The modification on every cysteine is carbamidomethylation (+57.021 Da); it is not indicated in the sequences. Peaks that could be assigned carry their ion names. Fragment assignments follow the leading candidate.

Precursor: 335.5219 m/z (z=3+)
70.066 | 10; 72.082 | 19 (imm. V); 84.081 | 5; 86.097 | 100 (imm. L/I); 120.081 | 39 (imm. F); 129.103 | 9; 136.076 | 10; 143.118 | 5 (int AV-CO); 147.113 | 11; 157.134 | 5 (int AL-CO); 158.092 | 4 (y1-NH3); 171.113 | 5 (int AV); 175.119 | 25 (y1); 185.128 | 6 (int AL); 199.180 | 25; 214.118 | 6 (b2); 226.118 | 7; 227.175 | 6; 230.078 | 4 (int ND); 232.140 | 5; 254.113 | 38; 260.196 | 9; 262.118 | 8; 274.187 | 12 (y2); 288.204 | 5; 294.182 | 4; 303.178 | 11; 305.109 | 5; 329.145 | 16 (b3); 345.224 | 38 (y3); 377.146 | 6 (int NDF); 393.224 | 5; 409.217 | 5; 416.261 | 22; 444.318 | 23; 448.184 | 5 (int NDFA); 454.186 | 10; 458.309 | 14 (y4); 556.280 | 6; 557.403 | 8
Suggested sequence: VNDFALAVR
Probability correct: 99%
PTMs: none | Theoretical neutral mass: 1003.5451 Da | Bonds covered: 6 of 8 | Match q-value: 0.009 | From protein: Cytochrome c oxidase subunit 5A, mitochondrial (PSYICH_LOCUS12015, A0A9P0GJI6) | Protein positions: 89-97 | Species: Psylliodes chrysocephalus | Neutral mass: 1003.544 Da

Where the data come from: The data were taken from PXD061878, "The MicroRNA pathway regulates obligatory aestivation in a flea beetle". Sample organism: Psylliodes chrysocephalus. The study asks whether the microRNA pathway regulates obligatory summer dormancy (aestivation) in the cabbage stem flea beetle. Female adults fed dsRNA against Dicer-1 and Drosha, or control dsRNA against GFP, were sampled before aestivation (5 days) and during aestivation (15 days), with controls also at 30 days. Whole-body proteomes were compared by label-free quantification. Sample conditions: material: whole body, adult females (pool of 4). The proteins had been digested by trypsin. The measurements used Q Exactive as the mass spectrometer and HCD for fragmentation.